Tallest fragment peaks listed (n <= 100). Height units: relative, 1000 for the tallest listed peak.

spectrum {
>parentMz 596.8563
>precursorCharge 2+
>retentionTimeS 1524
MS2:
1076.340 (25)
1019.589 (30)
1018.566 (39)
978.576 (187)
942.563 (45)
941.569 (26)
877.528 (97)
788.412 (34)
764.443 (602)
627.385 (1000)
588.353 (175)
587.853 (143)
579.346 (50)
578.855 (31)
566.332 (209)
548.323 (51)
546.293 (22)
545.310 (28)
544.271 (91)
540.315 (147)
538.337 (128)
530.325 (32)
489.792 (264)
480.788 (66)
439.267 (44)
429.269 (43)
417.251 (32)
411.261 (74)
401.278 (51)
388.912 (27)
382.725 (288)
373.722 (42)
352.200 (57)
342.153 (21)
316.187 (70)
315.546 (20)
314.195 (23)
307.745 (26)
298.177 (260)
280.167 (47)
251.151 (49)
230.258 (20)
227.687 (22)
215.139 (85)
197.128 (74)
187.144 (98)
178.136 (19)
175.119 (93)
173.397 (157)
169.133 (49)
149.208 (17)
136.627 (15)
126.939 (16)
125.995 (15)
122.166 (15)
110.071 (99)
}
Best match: LTTIHPILER
P(correct): 99%
Molecular formula: C54H93N15O15
Calculated monoisotopic mass: 1191.6976 Da
Mass error: +0.4 ppm
Explained intensity: 82%
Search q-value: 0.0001
Organism: Ferrimicrobium acidiphilum
Measured neutral mass: 1191.698 Da
Order taken from the database: P6-E9
Explained peaks: 110.07 (imm. H); 175.12 (y1); 187.14 (a2); 197.13 (b2-H2O); 215.14 (b2); 251.15 (internal IH); 298.18 (b3-H2O); 314.20 (y5++); 316.19 (b3); 352.20 (internal TIH); 373.72 (y6-H2O++); 382.73 (y6++); 401.28 (a4); 411.26 (b4-H2O); 429.27 (b4); 439.27 (y7++); 480.79 (y8-H2O++); 489.79 (y8++); 538.34 (a5); 540.32 (y9++); 548.32 (b5-H2O); 566.33 (b5); 587.85 (precursor-H2O++); 588.35 (precursor-H2O++ isotope); 627.39 (y5); 764.44 (y6); 877.53 (y7); 978.58 (y8)

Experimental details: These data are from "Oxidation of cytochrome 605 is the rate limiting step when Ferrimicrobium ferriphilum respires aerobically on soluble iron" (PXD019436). Material from Ferrimicrobium acidiphilum DSM 19497 was analysed. The sample: run type: fraction series; strain: DSM 19497; material: cells; fraction: basic reverse phase fraction 11. Digestion enzyme: trypsin. The fragmentation method was HCD, and the measurements were made on Orbitrap Fusion.